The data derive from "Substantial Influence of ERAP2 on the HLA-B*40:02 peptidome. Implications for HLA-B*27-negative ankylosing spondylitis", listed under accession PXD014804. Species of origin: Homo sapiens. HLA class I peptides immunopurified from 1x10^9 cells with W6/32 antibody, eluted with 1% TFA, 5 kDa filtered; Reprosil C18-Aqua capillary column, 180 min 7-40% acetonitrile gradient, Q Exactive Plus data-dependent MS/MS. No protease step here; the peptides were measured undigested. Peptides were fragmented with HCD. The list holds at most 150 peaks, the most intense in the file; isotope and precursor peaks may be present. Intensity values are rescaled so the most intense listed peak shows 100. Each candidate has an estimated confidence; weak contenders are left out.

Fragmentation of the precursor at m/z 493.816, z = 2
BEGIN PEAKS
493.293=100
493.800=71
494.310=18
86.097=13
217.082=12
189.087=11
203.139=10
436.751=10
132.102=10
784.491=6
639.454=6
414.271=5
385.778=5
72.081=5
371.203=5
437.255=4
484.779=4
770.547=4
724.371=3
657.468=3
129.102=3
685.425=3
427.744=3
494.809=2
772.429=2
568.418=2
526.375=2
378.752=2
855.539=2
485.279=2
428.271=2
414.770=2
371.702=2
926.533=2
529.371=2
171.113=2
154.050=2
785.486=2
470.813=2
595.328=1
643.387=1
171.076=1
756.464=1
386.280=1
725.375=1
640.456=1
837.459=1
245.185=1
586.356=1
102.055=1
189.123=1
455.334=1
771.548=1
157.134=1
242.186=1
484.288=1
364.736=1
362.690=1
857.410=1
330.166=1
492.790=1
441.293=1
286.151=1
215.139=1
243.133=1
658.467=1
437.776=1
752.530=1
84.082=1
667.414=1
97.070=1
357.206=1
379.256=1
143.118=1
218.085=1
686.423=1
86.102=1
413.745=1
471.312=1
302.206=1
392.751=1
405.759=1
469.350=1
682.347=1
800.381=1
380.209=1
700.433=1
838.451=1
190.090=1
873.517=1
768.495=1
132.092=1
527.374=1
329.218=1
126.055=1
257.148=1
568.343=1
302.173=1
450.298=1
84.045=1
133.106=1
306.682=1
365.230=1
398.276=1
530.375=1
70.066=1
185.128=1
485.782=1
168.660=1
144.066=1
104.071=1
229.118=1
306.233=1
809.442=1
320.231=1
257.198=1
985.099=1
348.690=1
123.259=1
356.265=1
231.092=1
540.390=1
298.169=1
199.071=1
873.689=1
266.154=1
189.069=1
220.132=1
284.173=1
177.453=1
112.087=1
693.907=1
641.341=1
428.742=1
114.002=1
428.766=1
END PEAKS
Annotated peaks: 72.08 imm. V, 84.05 imm. E-H2O, 84.08 imm. K-NH3, 86.10 imm. L/I, 102.06 imm. E, 132.10 y1, 133.11 y1+i, 143.12 VA-CO internal, 171.11 VA internal, 185.13 y2-H2O, 189.09 a2, 190.09 a2+i, 199.07 b2-H2O, 203.14 y2, 215.14 EL-CO internal, 217.08 b2, 218.09 b2+i, 242.19 LK internal, 243.13 EL internal, 257.20 KK internal, 302.17 a3, 302.21 y3, 330.17 b3, 356.27 KKV internal, 385.78 y7(2+), 386.28 y7(2+)+i, 392.75 b7(2+), 398.28 KVVA internal, 428.27 b8(2+), 441.29 y8-H2O(2+), 450.30 y8(2+), 455.33 KKVV internal, 469.35 LKKV internal, 529.37 y5, 530.38 y5+i, 568.34 b5-H2O, 586.36 b5, 657.47 y6, 658.47 y6+i, 667.41 b6-H2O, 685.43 b6, 686.42 b6+i, 770.55 y7, 771.55 y7+i, 784.49 b7, 855.54 b8
ID: SELKKVVAL
Estimated confidence: high, 99%
Formula: C45H83N11O13 | Monoisotopic mass: 985.6172 Da | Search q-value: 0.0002 | Protein: Tyrosine-protein kinase BTK (BTK, Q06187) | Location: 214-222 | Organism: Homo sapiens | Observed mass: 985.617 Da | Residues whose order the peaks leave open: none